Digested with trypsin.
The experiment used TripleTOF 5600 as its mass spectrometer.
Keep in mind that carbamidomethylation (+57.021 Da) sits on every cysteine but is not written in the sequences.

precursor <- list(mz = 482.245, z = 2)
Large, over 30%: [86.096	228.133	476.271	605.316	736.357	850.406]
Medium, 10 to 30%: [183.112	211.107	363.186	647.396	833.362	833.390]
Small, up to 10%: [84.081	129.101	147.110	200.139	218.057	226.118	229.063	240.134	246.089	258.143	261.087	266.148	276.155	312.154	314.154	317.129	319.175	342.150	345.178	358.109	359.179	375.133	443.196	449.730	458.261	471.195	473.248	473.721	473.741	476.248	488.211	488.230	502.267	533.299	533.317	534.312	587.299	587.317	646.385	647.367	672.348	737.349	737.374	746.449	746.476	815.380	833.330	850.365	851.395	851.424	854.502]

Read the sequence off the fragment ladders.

The precursor at m/z 482.245 with charge 2+ has a neutral mass of 962.475 Da.

Here is the y series, read from the C-terminus and starting from water plus a proton (19.018):
y1 147.110: +128.092 = K
y2 276.155: +129.045 = E
y3 363.186: +87.031 = S
y4 476.271: +113.085 = L/I
y5 605.316: +129.045 = E
y6 736.357: +131.041 = M
y7 850.406: +114.049 = N
Delta (MH+ - last y): 113.08 = L/I

b ladder, starting at 1.007 for a proton, read from the N-terminus:
b2 228.133: +227.126 = perhaps A + R, or L/I + N, or Q + V (order unknown)
b3 359.179: +131.046 = M
b4 488.211: +129.032 = E

The match is LNMELSEK (calculated mass 962.474 Da). The masses do not tell L from I, so that choice is not read from the ladders.

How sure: 0.99
Matched peaks:
y6 736.357
y7 850.406
y5 605.316
imm. L/I 86.096
y4 476.271
b2 228.133
y3 363.186
y7-NH3 833.362
b2-NH3 211.107
b4-NH3 471.195
y2-H2O 258.143
y2 276.155
int. NM 246.089
a2 200.139
b3-NH3 342.150
y1 147.110
int. NME 375.133
y5-H2O 587.299
prec-H2O 2+ 473.248
y1-H2O 129.101
y4-H2O 458.261
b4 488.211
y3-H2O 345.178
imm. K-NH3 84.081
b3 359.179